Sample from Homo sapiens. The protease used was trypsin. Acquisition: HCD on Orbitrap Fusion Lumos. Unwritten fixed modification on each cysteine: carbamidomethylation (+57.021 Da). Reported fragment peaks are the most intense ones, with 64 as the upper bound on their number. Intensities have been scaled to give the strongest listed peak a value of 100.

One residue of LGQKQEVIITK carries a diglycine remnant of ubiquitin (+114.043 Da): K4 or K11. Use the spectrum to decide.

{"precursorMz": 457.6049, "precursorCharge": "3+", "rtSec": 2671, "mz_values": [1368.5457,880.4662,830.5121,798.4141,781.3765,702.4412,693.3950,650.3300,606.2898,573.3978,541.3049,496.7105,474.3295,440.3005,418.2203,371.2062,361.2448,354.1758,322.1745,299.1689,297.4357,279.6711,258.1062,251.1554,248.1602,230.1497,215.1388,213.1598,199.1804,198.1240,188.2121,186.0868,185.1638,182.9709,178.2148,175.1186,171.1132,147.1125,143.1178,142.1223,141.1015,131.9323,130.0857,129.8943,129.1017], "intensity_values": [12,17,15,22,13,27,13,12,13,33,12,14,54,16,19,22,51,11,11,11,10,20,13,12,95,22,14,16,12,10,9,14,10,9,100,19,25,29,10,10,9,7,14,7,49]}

Localization to K4 is in line with y2+ at 248.1602, y3+ at 361.2448 and y4+ at 474.3295; localization to K11 is not. The answer is K4, corresponding to LGQK[GG]QEVIITK.

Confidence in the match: confident
Ions assigned:
ion	m/z
y1-H2O+	129.1017
y1-NH3+	130.0857
a2+	143.1178
y1+	147.1125
b2+	171.1132
int VI-CO	185.1638
int GQ	186.0868
int VI	213.1598
int IT	215.1388
y2-H2O+	230.1497
y2+	248.1602
b3+	299.1689
y3+	361.2448
int QK[GG]	371.2062
y4+	474.3295
b4+	541.3049
y5+	573.3978
y6+	702.4412
b6-NH3+	781.3765
b6+	798.4141
y7+	830.5121
b7-NH3+	880.4662